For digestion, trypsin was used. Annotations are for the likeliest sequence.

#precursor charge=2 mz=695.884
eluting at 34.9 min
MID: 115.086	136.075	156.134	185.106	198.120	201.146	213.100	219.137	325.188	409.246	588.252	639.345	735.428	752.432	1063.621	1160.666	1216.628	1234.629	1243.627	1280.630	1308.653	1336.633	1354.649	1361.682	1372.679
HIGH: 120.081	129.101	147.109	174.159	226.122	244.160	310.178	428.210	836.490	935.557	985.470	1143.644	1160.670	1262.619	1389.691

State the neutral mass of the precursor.
Take the m/z, subtract 1.00728, multiply what remains by 2, and you get 1389.753 Da.

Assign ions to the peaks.
* 935.557 = y8
* 836.490 = y7
* 310.178 = y2
* 1143.644 = y10-NH3
* 1160.666 = y10
* 136.075 = immonium Y
* 639.345 = internal PQVTNV
* 1063.621 = y9
* 325.188 = internal PQV
* 409.246 = y3

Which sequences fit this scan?
ETPQVTNVLVYK, confident

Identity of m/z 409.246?
m/z 409.246 is identified as y3, representing the last 3 residues (VYK), charge 1+.

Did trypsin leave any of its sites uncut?
Zero.

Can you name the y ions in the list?
y2, y3, y7, y8, y9 and y10.